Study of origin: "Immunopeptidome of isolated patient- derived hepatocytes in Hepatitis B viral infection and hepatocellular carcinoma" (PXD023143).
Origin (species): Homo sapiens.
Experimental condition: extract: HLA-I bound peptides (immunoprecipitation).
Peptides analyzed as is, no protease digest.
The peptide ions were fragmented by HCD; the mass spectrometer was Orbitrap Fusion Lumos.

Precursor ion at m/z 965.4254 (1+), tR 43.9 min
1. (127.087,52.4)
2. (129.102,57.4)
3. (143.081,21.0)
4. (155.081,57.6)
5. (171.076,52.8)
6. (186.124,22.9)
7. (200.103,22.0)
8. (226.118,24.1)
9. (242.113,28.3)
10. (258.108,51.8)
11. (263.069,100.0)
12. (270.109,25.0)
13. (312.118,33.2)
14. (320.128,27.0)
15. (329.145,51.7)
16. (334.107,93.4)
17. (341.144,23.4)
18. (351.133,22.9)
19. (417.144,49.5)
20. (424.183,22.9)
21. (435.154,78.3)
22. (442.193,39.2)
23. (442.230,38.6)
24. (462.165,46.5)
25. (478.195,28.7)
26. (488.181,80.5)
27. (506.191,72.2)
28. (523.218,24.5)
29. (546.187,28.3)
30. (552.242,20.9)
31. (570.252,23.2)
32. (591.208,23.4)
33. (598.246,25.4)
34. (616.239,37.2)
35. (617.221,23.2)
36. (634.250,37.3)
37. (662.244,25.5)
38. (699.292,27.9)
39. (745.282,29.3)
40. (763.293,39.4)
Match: TAM[+15.9949]DAQEAL (prob. 0.99)
PTMs: oxidation on M3
Elemental formula: C38H64N10O17S
Theoretical neutral mass: 964.4172 Da
Error: +1.0 ppm
Intensity explained: 52%
Bond coverage: 5 of 8
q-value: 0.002
Source protein: Arginine/serine-rich coiled-coil protein 2 (RSRC2, Q7L4I2)
Precursor neutral mass: 964.418 Da
Order not shown by the fragments: T1-M3, A8-L9
What each peak is:
320.128 → b3
329.145 → int AQE
334.107 → int AM[+15.9949]D
417.144 → b4-18
435.154 → b4
442.193 → b5-64
442.230 → y4-18
462.165 → int M[+15.9949]DAQ
478.195 → a5
488.181 → b5-18
506.191 → b5
570.252 → b6-64
616.239 → b6-18
617.221 → b6-17
634.250 → b6
699.292 → b7-64
745.282 → b7-18
763.293 → b7